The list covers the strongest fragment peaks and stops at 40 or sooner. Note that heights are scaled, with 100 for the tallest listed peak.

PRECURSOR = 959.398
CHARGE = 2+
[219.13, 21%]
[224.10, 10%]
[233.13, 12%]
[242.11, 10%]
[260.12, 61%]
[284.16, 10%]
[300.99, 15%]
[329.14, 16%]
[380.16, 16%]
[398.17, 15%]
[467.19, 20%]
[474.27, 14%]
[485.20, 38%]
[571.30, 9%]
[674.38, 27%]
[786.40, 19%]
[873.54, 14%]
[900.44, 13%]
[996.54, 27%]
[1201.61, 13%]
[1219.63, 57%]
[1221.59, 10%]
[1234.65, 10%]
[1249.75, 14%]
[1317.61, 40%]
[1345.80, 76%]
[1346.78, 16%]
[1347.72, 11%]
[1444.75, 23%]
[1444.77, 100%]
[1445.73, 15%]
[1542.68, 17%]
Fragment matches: 219.13 -> y2 +SL, 786.40 -> y7, 996.54 -> y9 +PL, 1317.61 -> y12 +PGS[+79.9663], 260.12 -> b3 +SAT, 1219.63 -> y12-H3PO4, 242.11 -> b3-H2O, 329.14 -> b4-H3PO4
Possible sequences:
1. SATS[+79.9663]SSPGS[+79.9663]PLHSLETSL (very low, 30%)
2. SATS[+79.9663]SSPGS[+79.9663]PIHSLETSL (very low, 30%)
3. SATSSS[+79.9663]PGS[+79.9663]PLHSLETSL (very low, 15%)
4. S[+79.9663]ATSSSPGS[+79.9663]PLHSLETSL (very low, 5%)
Observed mass: 1916.781 Da

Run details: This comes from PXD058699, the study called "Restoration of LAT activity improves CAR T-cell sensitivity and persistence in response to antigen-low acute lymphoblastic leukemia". Species: Homo sapiens. For digestion, trypsin was used. The experiment used Q Exactive HF-X as its mass spectrometer. Charge deconvolution was applied to those fragments whose charge was readable.